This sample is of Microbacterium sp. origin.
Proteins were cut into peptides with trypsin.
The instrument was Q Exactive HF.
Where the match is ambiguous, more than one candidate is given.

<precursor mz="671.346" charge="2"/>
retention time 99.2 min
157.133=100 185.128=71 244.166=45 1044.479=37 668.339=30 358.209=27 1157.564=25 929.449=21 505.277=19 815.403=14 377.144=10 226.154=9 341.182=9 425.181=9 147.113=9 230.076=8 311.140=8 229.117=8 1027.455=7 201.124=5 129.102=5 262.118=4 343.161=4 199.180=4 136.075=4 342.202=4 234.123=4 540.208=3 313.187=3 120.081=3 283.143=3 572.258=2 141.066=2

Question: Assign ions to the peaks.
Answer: 120.081 = imm F; 129.102 = y1-H2O; 136.075 = imm Y; 147.113 = y1; 157.133 = a2; 185.128 = b2; 201.124 = LD-CO internal; 226.154 = y2-H2O; 229.117 = LD internal; 230.076 = DN internal; 234.123 = NF-CO internal; 244.166 = y2; 262.118 = NF internal; 283.143 = FY-CO internal; 311.140 = FY internal; 341.182 = y3-NH3; 342.202 = LLD internal; 343.161 = LDN internal; 358.209 = y3; 377.144 = DNF internal; 425.181 = NFY internal; 505.277 = y4; 540.208 = DNFY internal; 668.339 = y5; 815.403 = y6; 929.449 = y7; 1027.455 = y8-NH3; 1044.479 = y8; 1157.564 = y9

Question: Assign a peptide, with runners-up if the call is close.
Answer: {"ALLDNFYFNPK": 0.99}

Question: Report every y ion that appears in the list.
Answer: y1, y2, y3, y4, y5, y6, y7, y8 and y9.

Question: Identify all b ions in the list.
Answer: b2.

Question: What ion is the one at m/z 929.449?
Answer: The identity of the m/z 929.449 peak is y7: the last 7 residues (NFYFNPK), charge 1+.